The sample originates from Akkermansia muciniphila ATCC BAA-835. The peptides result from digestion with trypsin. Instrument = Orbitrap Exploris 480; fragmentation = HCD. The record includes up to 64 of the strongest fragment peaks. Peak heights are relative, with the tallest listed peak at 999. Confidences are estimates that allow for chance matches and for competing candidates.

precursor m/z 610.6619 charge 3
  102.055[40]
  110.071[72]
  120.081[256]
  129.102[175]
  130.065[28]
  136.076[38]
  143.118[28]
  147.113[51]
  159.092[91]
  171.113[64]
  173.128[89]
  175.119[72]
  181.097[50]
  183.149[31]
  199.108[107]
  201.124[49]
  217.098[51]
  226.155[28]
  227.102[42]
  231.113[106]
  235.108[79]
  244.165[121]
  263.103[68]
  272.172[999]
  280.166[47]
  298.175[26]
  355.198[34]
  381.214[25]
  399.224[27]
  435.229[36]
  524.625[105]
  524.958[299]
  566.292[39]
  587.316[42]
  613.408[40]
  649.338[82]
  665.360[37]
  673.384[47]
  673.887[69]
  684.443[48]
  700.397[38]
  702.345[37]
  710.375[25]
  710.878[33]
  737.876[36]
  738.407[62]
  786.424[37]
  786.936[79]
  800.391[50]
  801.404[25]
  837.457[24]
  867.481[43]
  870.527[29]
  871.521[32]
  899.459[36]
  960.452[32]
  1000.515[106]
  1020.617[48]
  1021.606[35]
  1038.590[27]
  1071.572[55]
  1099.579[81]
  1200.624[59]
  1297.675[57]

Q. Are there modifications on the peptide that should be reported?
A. Yes: cyclisation to pyroglutamate on the N-terminus.

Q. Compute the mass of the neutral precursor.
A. 1828.964 Da; that is (m/z − 1.00728) times 3.

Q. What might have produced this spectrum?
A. [-17.0265]-QFPEKFAEWAKQLPK (0.99)

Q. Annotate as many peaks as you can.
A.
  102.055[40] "immonium E"
  110.071[72] "?"
  120.081[256] "immonium F"
  129.102[175] "y1-18"
  130.065[28] "?"
  136.076[38] "?"
  143.118[28] "?"
  147.113[51] "y1"
  159.092[91] "immonium W"
  171.113[64] "?"
  173.128[89] "?"
  175.119[72] "?"
  181.097[50] "?"
  183.149[31] "?"
  199.108[107] "?"
  201.124[49] "?"
  217.098[51] "?"
  226.155[28] "y2-18"
  227.102[42] "?"
  231.113[106] "a2"
  235.108[79] "?"
  244.165[121] "y2"
  263.103[68] "?"
  272.172[999] "?"
  280.166[47] "?"
  298.175[26] "?"
  355.198[34] "?"
  381.214[25] "?"
  399.224[27] "?"
  435.229[36] "?"
  524.625[105] "y13(3+)"
  524.958[299] "?"
  566.292[39] "?"
  587.316[42] "?"
  613.408[40] "y5"
  649.338[82] "?"
  665.360[37] "?"
  673.384[47] "y11(2+)"
  673.887[69] "y11(2+) M+1"
  684.443[48] "y6"
  700.397[38] "?"
  702.345[37] "?"
  710.375[25] "?"
  710.878[33] "?"
  737.876[36] "?"
  738.407[62] "?"
  786.424[37] "y13(2+)"
  786.936[79] "?"
  800.391[50] "?"
  801.404[25] "?"
  837.457[24] "?"
  867.481[43] "?"
  870.527[29] "y7"
  871.521[32] "?"
  899.459[36] "?"
  960.452[32] "b8"
  1000.515[106] "?"
  1020.617[48] "?"
  1021.606[35] "?"
  1038.590[27] "?"
  1071.572[55] "?"
  1099.579[81] "?"
  1200.624[59] "y10-17"
  1297.675[57] "?"